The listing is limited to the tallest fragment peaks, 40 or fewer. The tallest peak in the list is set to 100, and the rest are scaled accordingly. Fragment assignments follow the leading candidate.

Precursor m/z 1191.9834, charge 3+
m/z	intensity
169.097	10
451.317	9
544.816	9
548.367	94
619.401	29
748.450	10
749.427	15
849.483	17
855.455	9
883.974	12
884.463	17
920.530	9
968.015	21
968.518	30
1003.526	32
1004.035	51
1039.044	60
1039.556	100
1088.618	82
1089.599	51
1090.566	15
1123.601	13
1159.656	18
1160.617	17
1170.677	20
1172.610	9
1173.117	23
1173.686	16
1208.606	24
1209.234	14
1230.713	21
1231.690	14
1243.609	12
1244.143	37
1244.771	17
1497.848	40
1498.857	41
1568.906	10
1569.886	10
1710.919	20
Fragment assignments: 451.317: y1 +K[TMTpro]; 548.367: y2 +P; 619.401: y3 +A; 748.450: y4 +E; 849.483: y5 +T; 920.530: y6 +A; 1088.618: y8 +PA; 544.816: y8^2; 1159.656: y9 +A; 1230.713: y10 +A; 1497.848: y13 +PAV; 749.427: y13^2; 1568.906: y14 +A; 1170.677: b9; 855.455: b14^2; 883.974: b15^2 +G; 968.015: b17^2 +PA; 1003.526: b18^2 +A; 1039.044: b19^2 +A; 1172.610: b22^2 +PAV; 169.097: internal AP; 968.518: b17^2 isotope; 1004.035: b18^2 isotope; 1173.117: b22^2 isotope; 1498.857: y13 isotope
Rank 1: [TMTpro]-ALQRPSAAAPQAENGPAAAPAVAAPAATEAPK[TMTpro]
Confidence in the match: 90%
Modified residues: a TMTpro tag on the N-terminus and a TMTpro tag on K32 | Theoretical neutral mass: 3572.9560 Da | Precursor error: -7.7 ppm | Bonds covered: 15 of 31 | From protein: Spliceosome associated factor 3, U4/U6 recycling protein (SART3, Q15020) | Location: 919-950 | Organism: Homo sapiens | Precursor neutral mass: 3572.928 Da | Residues whose order the peaks leave open: A1-A9, P10-N14, P16-A17, P20-V22, P25-A26

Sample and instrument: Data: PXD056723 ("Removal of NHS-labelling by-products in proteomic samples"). Species listed for the study: Homo sapiens and Bos taurus. The proteins had been digested by trypsin. Instrument: Orbitrap Ascend, HCD.